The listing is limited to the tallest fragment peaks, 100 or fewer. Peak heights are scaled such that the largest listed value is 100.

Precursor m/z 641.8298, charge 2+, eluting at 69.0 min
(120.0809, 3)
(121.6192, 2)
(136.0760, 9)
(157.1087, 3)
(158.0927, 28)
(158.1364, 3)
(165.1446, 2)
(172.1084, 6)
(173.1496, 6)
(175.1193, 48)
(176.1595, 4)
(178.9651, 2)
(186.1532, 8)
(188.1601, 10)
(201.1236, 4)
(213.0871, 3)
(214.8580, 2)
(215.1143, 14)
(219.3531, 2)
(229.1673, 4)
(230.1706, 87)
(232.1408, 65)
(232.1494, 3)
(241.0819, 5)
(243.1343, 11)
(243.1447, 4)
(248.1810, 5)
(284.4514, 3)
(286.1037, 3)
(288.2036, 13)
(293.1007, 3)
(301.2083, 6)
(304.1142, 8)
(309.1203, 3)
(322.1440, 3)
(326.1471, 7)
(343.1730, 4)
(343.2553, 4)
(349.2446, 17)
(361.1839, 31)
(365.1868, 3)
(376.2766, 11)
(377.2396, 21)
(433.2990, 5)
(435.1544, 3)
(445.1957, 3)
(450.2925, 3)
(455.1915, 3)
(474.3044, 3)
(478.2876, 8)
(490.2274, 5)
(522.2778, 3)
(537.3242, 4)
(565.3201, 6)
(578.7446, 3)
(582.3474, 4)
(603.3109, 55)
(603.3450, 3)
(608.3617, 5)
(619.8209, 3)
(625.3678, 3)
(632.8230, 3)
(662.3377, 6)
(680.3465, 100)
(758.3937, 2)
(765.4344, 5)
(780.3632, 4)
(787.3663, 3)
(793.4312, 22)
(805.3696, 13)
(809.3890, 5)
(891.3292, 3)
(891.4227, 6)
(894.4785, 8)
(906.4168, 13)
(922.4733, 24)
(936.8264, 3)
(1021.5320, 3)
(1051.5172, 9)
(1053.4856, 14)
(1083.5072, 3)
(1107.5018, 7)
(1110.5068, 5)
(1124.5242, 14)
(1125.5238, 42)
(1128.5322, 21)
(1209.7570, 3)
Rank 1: (+229.16)-FTSDLEEGR
How sure: 99%
Modified residues: a TMT 6/10/11-plex tag on the N-terminus
Monoisotopic mass: 1281.6404 Da
Precursor mass error: +3.6 ppm
Explained intensity: 67%
Measured neutral mass: 1281.645 Da
Order not shown by the fragments: none
Ion assignments:
| m/z | ion |
|---|---|
| 120.0809 | immonium F |
| 157.1087 | y1-H2O+ |
| 158.0927 | y1-NH3+ |
| 175.1193 | y1+ |
| 215.1143 | y2-NH3+ |
| 230.1706 | cleaved tag |
| 232.1408 | y2+ |
| 243.1343 | int(LE) |
| 286.1037 | int(TSD-H2O) |
| 304.1142 | int(TSD) |
| 343.1730 | y3-H2O+ |
| 349.2446 | a1+ |
| 361.1839 | y3+ |
| 377.2396 | b1+ |
| 445.1957 | y8-NH3++ |
| 450.2925 | a2+ |
| 478.2876 | b2+ |
| 490.2274 | y4+ |
| 537.3242 | a3+ |
| 565.3201 | b3+ |
| 603.3109 | y5+ |
| 632.8230 | p-H2O++ |
| 662.3377 | b4-H2O+ |
| 680.3465 | b4+ |
| 765.4344 | a5+ |
| 787.3663 | y7-H2O+ |
| 793.4312 | b5+ |
| 805.3696 | y7+ |
| 894.4785 | a6+ |
| 906.4168 | y8+ |
| 922.4733 | b6+ |
| 1051.5172 | b7+ |

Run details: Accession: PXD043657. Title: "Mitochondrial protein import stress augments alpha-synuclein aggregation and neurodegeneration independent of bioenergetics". Sample source (organism): Mus musculus. The sample: material: spinal cord, Triton X-100 insoluble fraction; extract: 0.5% Triton X-100 insoluble fraction. Digested with trypsin. The spectra were recorded on Orbitrap Fusion Lumos.